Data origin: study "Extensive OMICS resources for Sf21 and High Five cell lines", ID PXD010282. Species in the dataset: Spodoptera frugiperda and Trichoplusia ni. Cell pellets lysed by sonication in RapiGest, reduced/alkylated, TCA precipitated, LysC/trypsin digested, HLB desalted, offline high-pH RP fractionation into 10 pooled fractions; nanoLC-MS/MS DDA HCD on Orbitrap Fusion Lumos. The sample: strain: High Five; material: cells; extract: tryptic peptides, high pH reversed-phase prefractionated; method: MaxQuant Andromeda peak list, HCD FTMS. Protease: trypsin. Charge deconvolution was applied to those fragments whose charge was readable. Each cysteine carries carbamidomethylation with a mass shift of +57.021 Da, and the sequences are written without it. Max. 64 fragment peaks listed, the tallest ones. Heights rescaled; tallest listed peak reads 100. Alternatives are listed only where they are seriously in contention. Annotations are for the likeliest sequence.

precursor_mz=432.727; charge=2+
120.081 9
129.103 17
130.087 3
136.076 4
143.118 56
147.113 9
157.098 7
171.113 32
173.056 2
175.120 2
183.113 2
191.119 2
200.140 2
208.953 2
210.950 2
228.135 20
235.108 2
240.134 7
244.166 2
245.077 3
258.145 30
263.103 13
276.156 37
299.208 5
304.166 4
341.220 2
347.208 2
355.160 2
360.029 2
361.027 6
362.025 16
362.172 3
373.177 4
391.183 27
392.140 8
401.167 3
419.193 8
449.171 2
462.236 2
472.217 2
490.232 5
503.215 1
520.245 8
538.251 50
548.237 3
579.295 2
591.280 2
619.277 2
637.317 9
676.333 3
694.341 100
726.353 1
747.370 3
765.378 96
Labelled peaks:
147.113 y1 +K
276.156 y2 +E
391.183 y3 +D
538.251 y4 +F
637.317 y5 +V
694.341 y6 +G
765.378 y7 +A
171.113 b2 +VA
228.135 b3 +G
129.103 y1-H2O
130.087 y1-NH3
258.145 y2-H2O
520.245 y4-H2O
676.333 y6-H2O
747.370 y7-H2O
143.118 a2
200.140 a3
157.098 GV internal
235.108 FD-CO internal
245.077 DE internal
263.103 FD internal
304.166 GVF internal
362.172 VFD internal
419.193 GVFD internal
120.081 imm F
Suggested sequence: VAGVFDEK, 0.99
Modifications: none
Molecular formula: C39H61N9O13
Calculated mass: 863.4389 Da
Share of listed intensity explained: 85%
Cleavages seen: 7 of 7
Observed mass: 863.439 Da